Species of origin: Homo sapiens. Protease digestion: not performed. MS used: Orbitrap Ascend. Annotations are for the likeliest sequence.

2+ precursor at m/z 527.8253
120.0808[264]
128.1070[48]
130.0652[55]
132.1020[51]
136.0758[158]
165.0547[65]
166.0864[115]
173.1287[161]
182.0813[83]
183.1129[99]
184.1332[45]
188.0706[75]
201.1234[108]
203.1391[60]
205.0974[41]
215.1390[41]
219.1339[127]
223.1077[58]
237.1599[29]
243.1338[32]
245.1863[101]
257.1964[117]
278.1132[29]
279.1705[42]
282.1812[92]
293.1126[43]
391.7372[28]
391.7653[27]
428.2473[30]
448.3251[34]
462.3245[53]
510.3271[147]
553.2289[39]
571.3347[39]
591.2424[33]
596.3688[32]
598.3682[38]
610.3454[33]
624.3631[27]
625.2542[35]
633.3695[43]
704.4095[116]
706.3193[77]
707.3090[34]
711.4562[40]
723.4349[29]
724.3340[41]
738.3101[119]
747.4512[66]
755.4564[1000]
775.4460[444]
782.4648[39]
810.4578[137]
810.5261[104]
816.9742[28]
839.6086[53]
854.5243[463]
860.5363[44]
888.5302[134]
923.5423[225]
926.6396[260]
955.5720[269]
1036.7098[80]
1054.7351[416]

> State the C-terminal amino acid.
L/I, that is, leucine or isoleucine.

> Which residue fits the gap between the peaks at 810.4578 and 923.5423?
With a residue mass of 113.0841, leucine or isoleucine (L/I) matches the gap of 113.0845.

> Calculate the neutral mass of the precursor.
By the relation M = (m/z − 1.00728) × 2, M is 1053.636 Da.

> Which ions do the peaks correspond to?
ion	m/z
y1	132.1020
a2	173.1287
b2-18	183.1129
b2	201.1234
y2	245.1863
b3-18	282.1812
internal PRAWL	624.3631
y6	755.4564
a7	782.4648
b7	810.4578
y7	854.5243
b8	923.5423
y8	955.5720

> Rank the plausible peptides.
VTVPRAWLL - 99%

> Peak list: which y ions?
y1, y2, y6, y7 and y8.

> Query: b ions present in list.
b2, b7 and b8.